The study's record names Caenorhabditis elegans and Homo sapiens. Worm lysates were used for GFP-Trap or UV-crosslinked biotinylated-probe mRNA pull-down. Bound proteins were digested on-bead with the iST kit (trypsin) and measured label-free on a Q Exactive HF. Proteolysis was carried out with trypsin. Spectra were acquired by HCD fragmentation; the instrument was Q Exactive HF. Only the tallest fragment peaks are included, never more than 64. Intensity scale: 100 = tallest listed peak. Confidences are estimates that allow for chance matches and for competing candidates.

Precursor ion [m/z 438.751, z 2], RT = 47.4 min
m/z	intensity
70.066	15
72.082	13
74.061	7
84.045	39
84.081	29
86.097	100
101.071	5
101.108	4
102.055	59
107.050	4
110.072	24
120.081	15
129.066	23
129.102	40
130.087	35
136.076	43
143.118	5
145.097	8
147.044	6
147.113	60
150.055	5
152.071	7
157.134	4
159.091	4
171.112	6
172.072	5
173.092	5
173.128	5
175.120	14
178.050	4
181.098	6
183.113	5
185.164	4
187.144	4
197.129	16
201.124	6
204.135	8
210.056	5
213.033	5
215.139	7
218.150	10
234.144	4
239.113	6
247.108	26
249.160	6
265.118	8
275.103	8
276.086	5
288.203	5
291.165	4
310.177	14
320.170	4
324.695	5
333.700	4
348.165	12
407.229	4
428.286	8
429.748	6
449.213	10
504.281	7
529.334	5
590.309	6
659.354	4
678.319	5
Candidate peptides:
1. (pyro)-QVHTPLAK (confidence 98%)
Modified residues: cyclisation to pyroglutamate on the N-terminus; Molecular formula: C40H65N11O11; Monoisotopic mass: 875.4865 Da; Matched intensity: 55%; Cleavages seen: 5 of 7; Source protein: Serine hydroxymethyltransferase (mel-32, P50432); Species: Caenorhabditis elegans; Precursor neutral mass: 875.487 Da; Order not shown by the fragments: Q1-V2, P5-L6
Fragment matches:
70.066	15	P immonium
72.082	13	V immonium
74.061	7	T immonium
84.045	39	a1
84.081	29	K-NH3 immonium
86.097	100	L/I immonium
101.071	5	Q immonium
101.108	4	K immonium
102.055	59	?
107.050	4	?
110.072	24	H immonium
120.081	15	?
129.066	23	?
129.102	40	y1-H2O
130.087	35	y1-NH3
136.076	43	?
143.118	5	?
145.097	8	?
147.044	6	?
147.113	60	y1
150.055	5	?
152.071	7	?
157.134	4	?
159.091	4	?
171.112	6	?
172.072	5	?
173.092	5	?
173.128	5	?
175.120	14	?
178.050	4	?
181.098	6	?
183.113	5	a2
185.164	4	?
187.144	4	?
197.129	16	?
201.124	6	y2-NH3
204.135	8	?
210.056	5	?
213.033	5	?
215.139	7	?
218.150	10	y2
234.144	4	?
239.113	6	internal HT
247.108	26	?
249.160	6	?
265.118	8	?
275.103	8	?
276.086	5	?
288.203	5	?
291.165	4	?
310.177	14	?
320.170	4	a3
324.695	5	y6-H2O 2+
333.700	4	y6 2+
348.165	12	b3
407.229	4	?
428.286	8	y4
429.748	6	parent-H2O 2+
449.213	10	b4
504.281	7	?
529.334	5	y5
590.309	6	?
659.354	4	b6
678.319	5	?